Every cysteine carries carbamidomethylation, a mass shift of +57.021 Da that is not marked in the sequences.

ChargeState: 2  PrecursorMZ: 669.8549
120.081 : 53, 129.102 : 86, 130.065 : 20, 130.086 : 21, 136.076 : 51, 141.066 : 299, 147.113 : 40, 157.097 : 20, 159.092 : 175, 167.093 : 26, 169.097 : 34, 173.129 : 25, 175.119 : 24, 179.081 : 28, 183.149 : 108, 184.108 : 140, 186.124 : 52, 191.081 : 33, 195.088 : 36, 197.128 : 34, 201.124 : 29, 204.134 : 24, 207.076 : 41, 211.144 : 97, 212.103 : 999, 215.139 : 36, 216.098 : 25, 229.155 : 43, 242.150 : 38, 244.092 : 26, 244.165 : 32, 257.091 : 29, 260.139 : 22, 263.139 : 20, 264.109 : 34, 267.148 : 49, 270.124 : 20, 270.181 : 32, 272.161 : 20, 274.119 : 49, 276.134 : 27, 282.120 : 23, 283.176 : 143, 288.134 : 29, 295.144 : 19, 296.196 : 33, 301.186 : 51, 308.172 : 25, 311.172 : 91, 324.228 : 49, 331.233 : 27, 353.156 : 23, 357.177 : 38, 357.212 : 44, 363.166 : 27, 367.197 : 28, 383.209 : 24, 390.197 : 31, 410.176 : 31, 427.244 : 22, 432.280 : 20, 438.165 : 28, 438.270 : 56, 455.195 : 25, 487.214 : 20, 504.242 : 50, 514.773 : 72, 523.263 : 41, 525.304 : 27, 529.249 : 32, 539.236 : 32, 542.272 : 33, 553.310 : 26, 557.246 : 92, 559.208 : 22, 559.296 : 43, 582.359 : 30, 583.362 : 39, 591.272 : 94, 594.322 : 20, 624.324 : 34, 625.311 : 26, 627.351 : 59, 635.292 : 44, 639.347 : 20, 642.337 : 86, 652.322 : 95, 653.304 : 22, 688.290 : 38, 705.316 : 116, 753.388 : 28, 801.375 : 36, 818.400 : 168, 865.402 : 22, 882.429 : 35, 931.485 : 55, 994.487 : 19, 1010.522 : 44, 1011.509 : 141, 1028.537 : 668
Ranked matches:
#1 [+43.0058]-PAVPLLNSNNEK (prob. 0.99)
Modified residues: carbamylation on the N-terminus
Formula: C57H95N17O20
Calculated mass: 1337.6939 Da
Mass error: +1.0 ppm
Organism: Homo sapiens
Order not shown by the fragments: N10-E11
Peak assignments:
ion	m/z
y_1-H2O+	129.102
y_1-NH3+	130.086
b_1+	141.066
y_1+	147.113
internal PL-CO	183.149
a_2+	184.108
internal VP	197.128
internal PL	211.144
b_2+	212.103
internal NE-CO	216.098
internal NE	244.092
a_3+	283.176
b_3+	311.172
internal PLL	324.228
y_3+	390.197
internal PLLN	438.270
y_4-NH3+	487.214
y_4+	504.242
y_9++	514.773
internal PLLNS	525.304
y_5+	591.272
internal PLLNSN	639.347
y_6-NH3+	688.290
y_6+	705.316
y_7-NH3+	801.375
y_7+	818.400
y_8+	931.485
y_9-H2O+	1010.522
y_9-NH3+	1011.509
y_9+	1028.537

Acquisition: Sample organism: Homo sapiens. Conditions of this sample: clinical group: histologically normal; time: adult; material: monocytes; extract: basic reversed-phase peptide fractionation; method: basic reversed-phase fractionation, LTQ Orbitrap Elite; fraction: 15. The protease here was trypsin. MS2 fragmentation method: HCD.